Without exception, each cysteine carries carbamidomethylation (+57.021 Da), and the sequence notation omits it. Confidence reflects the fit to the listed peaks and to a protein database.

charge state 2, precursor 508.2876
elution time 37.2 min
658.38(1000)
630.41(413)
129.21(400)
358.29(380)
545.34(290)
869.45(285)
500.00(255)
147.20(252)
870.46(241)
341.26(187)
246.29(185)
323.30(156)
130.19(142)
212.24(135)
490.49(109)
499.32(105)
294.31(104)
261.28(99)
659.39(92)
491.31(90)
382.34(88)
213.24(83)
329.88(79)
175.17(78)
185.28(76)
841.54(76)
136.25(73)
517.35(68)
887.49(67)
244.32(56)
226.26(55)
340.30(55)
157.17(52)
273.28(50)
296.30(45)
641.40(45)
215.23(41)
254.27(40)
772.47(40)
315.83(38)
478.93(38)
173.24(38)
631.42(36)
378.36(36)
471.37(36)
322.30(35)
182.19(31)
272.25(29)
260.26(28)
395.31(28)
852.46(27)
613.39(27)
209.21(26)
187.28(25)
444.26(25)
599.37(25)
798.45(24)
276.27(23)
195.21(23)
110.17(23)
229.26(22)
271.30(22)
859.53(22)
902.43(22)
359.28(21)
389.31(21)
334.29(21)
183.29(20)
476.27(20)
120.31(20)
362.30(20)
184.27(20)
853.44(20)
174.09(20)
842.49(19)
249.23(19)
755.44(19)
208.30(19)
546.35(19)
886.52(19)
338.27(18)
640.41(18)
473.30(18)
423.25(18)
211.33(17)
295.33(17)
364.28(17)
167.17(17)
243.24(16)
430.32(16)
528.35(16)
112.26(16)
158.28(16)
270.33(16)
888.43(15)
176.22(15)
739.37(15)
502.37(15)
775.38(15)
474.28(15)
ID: RPQYLPNK
Assignment confidence: confident
Modifications: none | Elemental formula: C46H74N14O12 | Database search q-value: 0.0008 | Organism: Salmonella phage | Measured neutral mass: 1014.561 Da | Order not shown by the fragments: none
Peak annotations: y1 at 147.20; y2 at 261.28; y3 at 358.29; y4 at 471.37; y7 at 859.53; b2 at 254.27; b3 at 382.34; b4 at 545.34; b5 at 658.38; b7 at 869.45; y3-H2O at 340.30; y3-NH3 at 341.26; b5-NH3 at 641.40; b7-NH3 at 852.46; a1 at 129.21; a2 at 226.26; a4 at 517.35; a5 at 630.41; parent-H2O²⁺ at 499.32; imm. Y at 136.25; y3 13C at 359.28; b4 13C at 546.35; b5 13C at 659.39

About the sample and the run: The sample under study is from Salmonella phage SPN3US. Sample conditions: material: cells; medium: M9CA medium with glucose. The enzyme used for digestion was trypsin. The data come from Orbitrap Fusion Lumos. Expect fragment mass errors of up to 0.5 m/z.